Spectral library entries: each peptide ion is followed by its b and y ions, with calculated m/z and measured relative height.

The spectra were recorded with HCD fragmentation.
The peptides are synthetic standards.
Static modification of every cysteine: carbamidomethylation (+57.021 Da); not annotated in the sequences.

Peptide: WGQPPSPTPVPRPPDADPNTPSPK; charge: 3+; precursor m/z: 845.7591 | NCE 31
147.113	11	y1
244.108	31	b2
244.166	29	y2
331.198	5	y3
372.167	38	b3
428.214	2	y8 2+
428.250	31	y4
469.219	11	b4
529.298	3	y5
643.341	1	y6
653.304	3	b6
740.394	68	y7
744.876	19	y14 2+
750.357	1	b7
842.936	16	y16 2+
851.405	5	b8
855.421	5	y8
893.460	1	y17 2+
898.442	3	b17 2+
926.458	5	y9
941.987	42	y18 2+
946.968	2	b18 2+
948.457	3	b9
985.503	33	y19 2+
1034.029	58	y20 2+
1082.555	100	y21 2+
1103.040	75	b21 2+
1138.537	6	y11
1144.579	15	b11
1146.556	2	b22 2+
1146.585	2	y22 2+
1235.590	8	y12
1488.744	5	y14
1609.812	1	b15

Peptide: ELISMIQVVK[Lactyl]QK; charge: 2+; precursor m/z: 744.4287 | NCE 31
147.113	25	y1
243.134	100	b2
275.171	17	y2
356.218	14	b3
401.245	1	y6 2+
457.787	1	y7 2+
475.287	67	y3
574.291	8	b5
574.356	50	y4
623.365	2	y10 2+
673.424	37	y5
687.375	8	b6
801.483	60	y6
815.433	2	b7
914.502	1	b8
914.567	37	y7
1045.607	19	y8
1132.639	59	y9
1245.724	7	y10

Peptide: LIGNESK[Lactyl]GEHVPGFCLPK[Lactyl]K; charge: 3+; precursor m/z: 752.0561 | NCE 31
147.113	17	y1
227.175	52	b2
284.197	4	b3
347.229	8	y2
444.282	100	y3
557.366	7	y4
569.280	6	b10 2+
618.815	3	b11 2+
667.341	2	b12 2+
717.396	1	y5
864.465	1	y6
871.452	2	b8
985.986	1	y16 2+
1000.495	1	b9
1014.496	13	y17 2+
1137.553	3	b10
1236.622	4	b11
1390.696	1	b13
1440.730	1	y12

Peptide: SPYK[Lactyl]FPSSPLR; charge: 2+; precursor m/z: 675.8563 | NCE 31
175.119	100	y1
185.092	15	b2
280.164	1	y5 2+
288.203	11	y2
348.155	10	b3
385.256	4	y3
472.288	2	y4
548.271	15	b4
559.320	5	y5
656.373	51	y6
695.340	2	b5
792.393	1	b6
803.441	31	y7
1003.557	33	y8
1166.620	7	y9

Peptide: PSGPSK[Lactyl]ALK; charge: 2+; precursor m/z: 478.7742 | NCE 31
147.113	30	y1
185.092	50	b2
242.114	11	b3
260.197	8	y2
313.661	4	b6 2+
331.234	8	y3
339.166	1	b4
349.179	5	b7 2+
358.221	7	y6 2+
386.732	5	y7 2+
405.721	1	b8 2+
426.198	1	b5
531.350	4	y4
618.382	6	y5
697.352	12	b7
715.435	21	y6
772.456	81	y7
810.436	2	b8
859.488	100	y8

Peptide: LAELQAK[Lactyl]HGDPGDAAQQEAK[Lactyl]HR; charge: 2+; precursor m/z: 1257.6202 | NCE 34
175.119	12	y1
185.128	7	b2
312.178	9	y2
314.171	19	b3
427.255	4	b4
555.314	8	b5
583.331	10	y4
626.351	7	b6
690.337	4	y12 2+
712.374	5	y5
826.467	4	b7
840.432	6	y6
844.890	7	y15 2+
963.526	9	b8
968.491	7	y7
980.467	7	y17 2+
1020.547	4	b9
1039.528	5	y8
1101.038	5	y19 2+
1110.565	28	y9
1135.574	31	b10
1225.592	4	y10
1379.666	100	y12
1404.675	7	b13
1551.715	20	y14
1688.774	11	y15

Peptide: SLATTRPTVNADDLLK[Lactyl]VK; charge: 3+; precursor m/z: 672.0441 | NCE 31
147.113	71	y1
201.123	62	b2
246.181	17	y2
272.160	13	b3
280.194	1	y4 2+
373.208	2	b4
446.297	17	y3
487.282	1	y8 2+
521.288	3	b10 2+
559.381	17	y4
630.357	3	b6
644.361	2	y11 2+
692.888	4	y12 2+
770.938	1	y13 2+
784.918	1	b15 2+
787.492	12	y6
821.462	7	y14 2+
828.457	7	b8
871.986	45	y15 2+
902.519	13	y7
907.505	100	y16 2+
927.526	3	b9
973.556	7	y8
1041.569	3	b10
1087.599	6	y9
1227.633	1	b12
1384.768	2	y12
1568.828	3	b15
1641.917	1	y14

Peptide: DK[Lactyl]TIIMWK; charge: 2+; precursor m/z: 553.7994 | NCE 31
147.113	53	y1
289.162	2	y4 2+
316.150	71	b2
322.187	1	b5 2+
333.192	84	y2
345.704	1	y5 2+
417.198	38	b3
464.233	63	y3
480.747	1	b7 2+
496.286	5	y7 2+
530.282	9	b4
577.317	44	y4
643.366	7	b5
690.401	31	y5
774.407	3	b6
791.448	100	y6
960.486	1	b7
991.565	1	y7

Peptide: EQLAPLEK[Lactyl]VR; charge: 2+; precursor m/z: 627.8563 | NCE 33
175.119	18	y1
258.108	23	b2
274.187	1	y2
371.193	10	b3
407.245	13	y6 2+
442.764	2	y7 2+
474.303	5	y3
603.346	9	y4
716.430	5	y5
813.483	100	y6
884.520	25	y7
997.604	23	y8